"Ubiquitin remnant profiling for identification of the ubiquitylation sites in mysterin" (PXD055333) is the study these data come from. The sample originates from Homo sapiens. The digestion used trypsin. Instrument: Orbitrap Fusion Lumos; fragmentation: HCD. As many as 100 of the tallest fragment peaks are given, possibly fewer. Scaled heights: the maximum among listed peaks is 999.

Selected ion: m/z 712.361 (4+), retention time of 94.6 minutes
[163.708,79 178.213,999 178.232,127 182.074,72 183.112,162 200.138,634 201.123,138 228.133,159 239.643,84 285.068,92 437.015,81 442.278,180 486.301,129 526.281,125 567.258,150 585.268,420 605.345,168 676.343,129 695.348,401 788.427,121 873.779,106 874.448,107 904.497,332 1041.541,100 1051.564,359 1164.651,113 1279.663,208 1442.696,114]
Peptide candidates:
- NLPYK(gg)ITAEEMYDIFGK(gg)YGPIR: 35%
- anything else: 65%
Precursor neutral mass: 2845.415 Da
Ions assigned: a2 = 200.138, b2 = 228.133, y4 = 442.278, y8(2+) = 526.281, y5 = 605.345, internal PYK(gg)ITA = 788.427, y20(3+) = 873.779, y7 = 904.497, y8 = 1051.564, y9 = 1164.651, y10 = 1279.663